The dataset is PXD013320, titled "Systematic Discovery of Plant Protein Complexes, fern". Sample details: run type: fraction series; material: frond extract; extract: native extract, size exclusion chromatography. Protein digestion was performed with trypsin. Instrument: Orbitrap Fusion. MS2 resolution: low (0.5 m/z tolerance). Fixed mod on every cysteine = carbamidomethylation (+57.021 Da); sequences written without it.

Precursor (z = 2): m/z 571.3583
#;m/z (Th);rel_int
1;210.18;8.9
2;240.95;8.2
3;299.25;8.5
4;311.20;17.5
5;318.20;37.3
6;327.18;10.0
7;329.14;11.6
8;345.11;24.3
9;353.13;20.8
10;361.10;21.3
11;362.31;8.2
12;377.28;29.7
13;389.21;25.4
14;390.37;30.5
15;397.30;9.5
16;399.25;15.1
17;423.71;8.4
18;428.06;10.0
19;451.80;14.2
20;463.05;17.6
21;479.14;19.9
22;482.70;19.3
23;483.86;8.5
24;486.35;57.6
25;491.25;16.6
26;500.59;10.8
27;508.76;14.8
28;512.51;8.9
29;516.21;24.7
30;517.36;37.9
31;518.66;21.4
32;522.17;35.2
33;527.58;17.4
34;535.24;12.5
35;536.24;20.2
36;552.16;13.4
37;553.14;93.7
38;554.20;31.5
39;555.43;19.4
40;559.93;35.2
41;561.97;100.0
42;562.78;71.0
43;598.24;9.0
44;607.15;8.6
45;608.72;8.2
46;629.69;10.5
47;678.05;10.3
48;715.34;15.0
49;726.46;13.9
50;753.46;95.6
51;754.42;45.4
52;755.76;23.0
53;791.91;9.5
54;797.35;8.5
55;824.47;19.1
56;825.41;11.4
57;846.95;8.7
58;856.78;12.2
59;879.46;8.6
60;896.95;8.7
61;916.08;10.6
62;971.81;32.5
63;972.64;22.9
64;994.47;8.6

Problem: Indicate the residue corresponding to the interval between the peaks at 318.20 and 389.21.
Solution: Measured gap 71.01 versus residue mass 71.04: a match to alanine (A).

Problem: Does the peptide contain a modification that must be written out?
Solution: No, none to report.

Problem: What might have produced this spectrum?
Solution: GIFAPLVVVAR
Probability correct: 0.99

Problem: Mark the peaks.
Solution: 561.97 = precursor-H2O 2+ | 753.46 = y7 | 486.35 = b5 or y9 2+ | 754.42 = y7 isotope | 318.20 = b3 | 971.81 = y9 | 377.28 = y7 2+ | 389.21 = b4 | 345.11 = y3 | 972.64 = y9 isotope | 824.47 = y8 | 825.41 = y8 isotope | 327.18 = y3-H2O | 797.35 = b8

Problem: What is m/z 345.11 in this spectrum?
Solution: The signal at m/z 345.11 is annotated y3: the last 3 residues (VAR), charge 1+.

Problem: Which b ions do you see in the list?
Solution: b3, b4 and b8.

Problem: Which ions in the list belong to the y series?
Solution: y3, y7, y8 and y9.

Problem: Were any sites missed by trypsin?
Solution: No missed cleavages.